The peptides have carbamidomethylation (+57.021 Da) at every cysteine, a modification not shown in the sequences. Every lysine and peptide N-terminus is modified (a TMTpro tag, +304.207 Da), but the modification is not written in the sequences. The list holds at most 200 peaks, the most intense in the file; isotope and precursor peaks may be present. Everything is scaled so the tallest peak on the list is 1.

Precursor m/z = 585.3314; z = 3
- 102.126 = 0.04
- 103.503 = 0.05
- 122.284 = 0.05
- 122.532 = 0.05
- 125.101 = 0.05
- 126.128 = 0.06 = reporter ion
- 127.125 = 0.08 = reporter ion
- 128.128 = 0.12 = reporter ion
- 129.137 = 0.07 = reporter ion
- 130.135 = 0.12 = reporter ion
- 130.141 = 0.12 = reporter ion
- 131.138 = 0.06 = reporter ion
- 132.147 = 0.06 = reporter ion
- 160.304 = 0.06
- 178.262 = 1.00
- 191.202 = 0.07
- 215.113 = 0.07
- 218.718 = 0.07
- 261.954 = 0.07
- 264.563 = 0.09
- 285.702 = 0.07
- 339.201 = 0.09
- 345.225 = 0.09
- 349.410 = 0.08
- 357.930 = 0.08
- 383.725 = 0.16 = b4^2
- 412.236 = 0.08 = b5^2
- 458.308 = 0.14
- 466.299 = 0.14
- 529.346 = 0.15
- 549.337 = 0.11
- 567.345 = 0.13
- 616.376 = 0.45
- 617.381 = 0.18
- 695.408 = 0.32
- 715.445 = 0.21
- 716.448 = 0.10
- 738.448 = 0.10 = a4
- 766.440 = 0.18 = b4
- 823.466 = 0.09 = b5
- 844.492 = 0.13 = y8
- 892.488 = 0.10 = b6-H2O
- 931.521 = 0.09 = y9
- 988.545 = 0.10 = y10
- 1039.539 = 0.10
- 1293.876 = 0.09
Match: LPHNGSTGSTPLLR (prob. 60%); alternatively something else (prob. 40%)

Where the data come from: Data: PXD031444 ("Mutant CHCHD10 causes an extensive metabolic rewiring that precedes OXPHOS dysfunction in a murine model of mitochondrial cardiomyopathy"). The biological material was derived from Mus musculus. Experimental condition: material: heart. Enzymatic digestion was performed using trypsin. Fragmentation was carried out by HCD, with Orbitrap Fusion Lumos as the instrument.